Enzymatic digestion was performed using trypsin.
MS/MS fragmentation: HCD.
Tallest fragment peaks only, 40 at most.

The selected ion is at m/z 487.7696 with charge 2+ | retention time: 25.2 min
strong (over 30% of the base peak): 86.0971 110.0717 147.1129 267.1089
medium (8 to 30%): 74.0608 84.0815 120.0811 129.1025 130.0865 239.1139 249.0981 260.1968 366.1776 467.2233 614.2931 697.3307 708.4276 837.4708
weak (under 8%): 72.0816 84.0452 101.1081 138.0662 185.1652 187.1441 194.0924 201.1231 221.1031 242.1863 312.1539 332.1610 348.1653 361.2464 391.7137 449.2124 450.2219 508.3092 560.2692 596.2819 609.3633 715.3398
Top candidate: HEVTFTLK (99%)
Mods: none
Formula: C45H71N11O13
Calculated monoisotopic mass: 973.5233 Da
Precursor error: +1.4 ppm
Backbone bonds with an ion: 7 of 7
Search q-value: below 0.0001
Observed mass: 973.525 Da
Ions assigned: 72.0816 (V immonium), 74.0608 (T immonium), 84.0452 (E-H2O immonium), 84.0815 (K-NH3 immonium), 86.0971 (L/I immonium), 101.1081 (K immonium), 110.0717 (H immonium), 120.0811 (F immonium), 129.1025 (y1-H2O+), 130.0865 (y1-NH3+), 147.1129 (y1+), 201.1231 (VT internal), 239.1139 (a2+), 242.1863 (y2-H2O+), 249.0981 (b2-H2O+), 260.1968 (y2+), 267.1089 (b2+), 348.1653 (b3-H2O+), 361.2464 (y3+), 366.1776 (b3+), 449.2124 (b4-H2O+), 467.2233 (b4+), 508.3092 (y4+), 596.2819 (b5-H2O+), 609.3633 (y5+), 614.2931 (b5+), 697.3307 (b6-H2O+), 708.4276 (y6+), 715.3398 (b6+), 837.4708 (y7+)